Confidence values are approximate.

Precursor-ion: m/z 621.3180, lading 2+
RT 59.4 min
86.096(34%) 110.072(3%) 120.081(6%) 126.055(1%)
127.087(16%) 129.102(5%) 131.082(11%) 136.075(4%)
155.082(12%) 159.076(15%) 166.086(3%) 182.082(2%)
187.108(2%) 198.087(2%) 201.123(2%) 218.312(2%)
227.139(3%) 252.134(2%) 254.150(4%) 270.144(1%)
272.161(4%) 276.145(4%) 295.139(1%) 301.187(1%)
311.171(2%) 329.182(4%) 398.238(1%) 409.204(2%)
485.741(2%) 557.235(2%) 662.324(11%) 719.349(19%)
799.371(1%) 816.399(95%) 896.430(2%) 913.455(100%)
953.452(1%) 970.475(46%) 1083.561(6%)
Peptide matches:
  SALGPPGPNREF (99%)
Mods: none; Molecular formula: C55H84N16O17; Theoretical neutral mass: 1240.6200 Da; Precursor mass error: +1.1 ppm; Bond coverage: 7 of 11; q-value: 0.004; Protein match: Fc receptor-like A (FCRLA, Q7L513); Protein positions: 117-128; Organism: Homo sapiens; Order not fixed by the main ion series: S1-A2, P8-E11
Fragment matches:
- 166.086: y(1)
- 662.324: y(5)
- 719.349: y(6)
- 816.399: y(7)
- 913.455: y(8)
- 970.475: y(9)
- 485.741: y(9)²⁺
- 1083.561: y(10)
- 159.076: b(2)
- 272.161: b(3)
- 329.182: b(4)
- 799.371: y(7)-NH3
- 896.430: y(8)-NH3
- 953.452: y(9)-NH3
- 254.150: b(3)-H2O
- 311.171: b(4)-H2O
- 131.082: a(2)
- 301.187: a(4)
- 127.087: int GP-CO
- 155.082: int GP
- 252.134: int GPP
- 86.096: immonium L/I
- 120.081: immonium F

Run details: The sample under study is from Homo sapiens. Protease treatment was omitted before the peptides were measured. The data come from orbitrap.